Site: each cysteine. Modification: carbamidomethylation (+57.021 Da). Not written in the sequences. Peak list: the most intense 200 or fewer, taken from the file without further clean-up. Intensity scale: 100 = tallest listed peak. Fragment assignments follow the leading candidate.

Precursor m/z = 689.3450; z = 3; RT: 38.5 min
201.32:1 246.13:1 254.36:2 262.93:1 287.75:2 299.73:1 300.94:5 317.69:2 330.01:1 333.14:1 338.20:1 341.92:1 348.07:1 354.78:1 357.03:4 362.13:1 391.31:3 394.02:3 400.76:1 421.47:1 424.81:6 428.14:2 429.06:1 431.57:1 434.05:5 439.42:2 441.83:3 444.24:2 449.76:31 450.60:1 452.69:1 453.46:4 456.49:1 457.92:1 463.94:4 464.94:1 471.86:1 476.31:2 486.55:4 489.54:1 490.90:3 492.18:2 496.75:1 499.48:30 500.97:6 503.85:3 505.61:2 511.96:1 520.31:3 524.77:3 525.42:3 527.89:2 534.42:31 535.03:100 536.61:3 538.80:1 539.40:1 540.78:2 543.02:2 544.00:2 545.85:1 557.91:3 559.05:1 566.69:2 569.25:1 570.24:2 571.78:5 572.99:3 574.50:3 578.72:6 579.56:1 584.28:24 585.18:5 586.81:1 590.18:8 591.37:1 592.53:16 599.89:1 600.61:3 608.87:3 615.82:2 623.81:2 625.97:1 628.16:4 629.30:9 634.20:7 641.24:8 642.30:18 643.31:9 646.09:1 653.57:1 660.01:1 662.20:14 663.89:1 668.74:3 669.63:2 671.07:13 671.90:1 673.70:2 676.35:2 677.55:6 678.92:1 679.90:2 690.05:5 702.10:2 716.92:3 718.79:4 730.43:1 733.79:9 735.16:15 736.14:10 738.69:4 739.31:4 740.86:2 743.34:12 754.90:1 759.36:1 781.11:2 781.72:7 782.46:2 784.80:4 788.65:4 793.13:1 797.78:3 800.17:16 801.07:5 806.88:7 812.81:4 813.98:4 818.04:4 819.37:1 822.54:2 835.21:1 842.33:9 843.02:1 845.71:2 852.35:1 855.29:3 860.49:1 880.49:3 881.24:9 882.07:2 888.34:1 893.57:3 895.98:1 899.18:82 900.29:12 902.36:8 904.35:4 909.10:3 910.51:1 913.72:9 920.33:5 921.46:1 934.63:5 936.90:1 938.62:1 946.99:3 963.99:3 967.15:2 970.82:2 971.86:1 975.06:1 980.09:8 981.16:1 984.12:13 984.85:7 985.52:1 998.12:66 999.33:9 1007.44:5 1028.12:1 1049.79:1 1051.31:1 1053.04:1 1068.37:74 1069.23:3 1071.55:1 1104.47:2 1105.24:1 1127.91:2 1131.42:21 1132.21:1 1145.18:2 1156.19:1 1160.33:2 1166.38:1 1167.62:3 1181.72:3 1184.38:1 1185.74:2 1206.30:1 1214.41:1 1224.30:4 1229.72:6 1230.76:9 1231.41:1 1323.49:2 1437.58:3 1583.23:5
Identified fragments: y5 at 629.30, y6 +N at 743.34, y7 +V at 842.33, y9 +PE at 1068.37, y9++ at 535.03, y10++ +V at 584.28, y16++ at 902.36, b5 at 590.18, b7 +PL at 800.17, b8 +V at 899.18, b9 +V at 998.12, b9++ at 499.48, b11 +PE at 1224.30, b12 +V at 1323.49, b12++ at 662.20, b13 +N at 1437.58, b8-H2O or b16-H2O++ at 881.24, b5 13C at 591.37, b7 13C at 801.07, b8 13C at 900.29, y9 13C at 1069.23
Interpretation: M[+15.9949]DPETPLVVPEVNPEDLR (0.99)
Modifications: oxidation on M1
Calculated mass: 2065.0038 Da
Precursor error: +4.5 ppm
Share of listed intensity explained: 45%
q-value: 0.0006
Species: Trichococcus patagoniensis
Measured neutral mass: 2065.013 Da
Order not shown by the fragments: M1-D2, P3-T5, P6-L7, P10-E11, P14-R18

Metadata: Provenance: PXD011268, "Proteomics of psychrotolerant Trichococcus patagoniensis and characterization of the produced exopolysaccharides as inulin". The origin of the sample is Trichococcus patagoniensis. Sample conditions: strain: DSM 18806T; material: cells; treatment: growth at 0 °C; extract: French press lysate, in-gel tryptic digest; fraction: gel slice c. Digested with trypsin. Spectra from LTQ Orbitrap, fragmentation method CID. MS2 resolution: low (0.5 m/z tolerance).